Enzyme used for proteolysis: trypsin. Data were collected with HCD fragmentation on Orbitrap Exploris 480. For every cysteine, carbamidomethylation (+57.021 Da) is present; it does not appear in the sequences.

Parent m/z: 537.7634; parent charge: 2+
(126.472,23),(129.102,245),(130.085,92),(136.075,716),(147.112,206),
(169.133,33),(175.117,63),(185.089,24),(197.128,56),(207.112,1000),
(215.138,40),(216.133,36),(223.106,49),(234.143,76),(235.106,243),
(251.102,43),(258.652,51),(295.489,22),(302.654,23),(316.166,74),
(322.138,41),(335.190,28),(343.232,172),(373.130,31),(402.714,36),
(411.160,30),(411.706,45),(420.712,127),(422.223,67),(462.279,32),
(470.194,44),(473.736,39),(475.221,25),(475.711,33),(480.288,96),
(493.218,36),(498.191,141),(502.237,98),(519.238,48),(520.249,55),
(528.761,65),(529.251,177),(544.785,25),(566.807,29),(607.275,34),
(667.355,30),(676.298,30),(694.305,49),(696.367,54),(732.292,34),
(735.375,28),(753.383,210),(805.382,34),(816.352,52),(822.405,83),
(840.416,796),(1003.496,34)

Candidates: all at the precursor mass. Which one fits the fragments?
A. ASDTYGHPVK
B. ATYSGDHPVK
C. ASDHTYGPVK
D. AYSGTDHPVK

Choose D, AYSGTDHPVK. Matching b and y ions: 6 for A, 6 for B, 6 for C and 11 for D.

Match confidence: 99%
Fragment annotation: y_1 147.112 | y_3 343.232 | y_4 480.288 | y_6 696.367 | y_7 753.383 | y_8 840.416 | y_8++ 420.712 | y_9++ 502.237 | b_2 235.106 | b_3 322.138 | b_7 732.292 | y_1-H2O 129.102 | y_1-NH3 130.085 | y_4-H2O 462.279 | y_7-H2O 735.375 | y_8-H2O 822.405 | y_8-H2O++ 411.706 | a_2 207.112 | prec-H2O++ 528.761 | prec-NH3++ 529.251 | int PV-CO 169.133 | int PV 197.128 | int YS-CO 223.106 | int YS 251.102 | int GTDH 411.160 | imm Y 136.075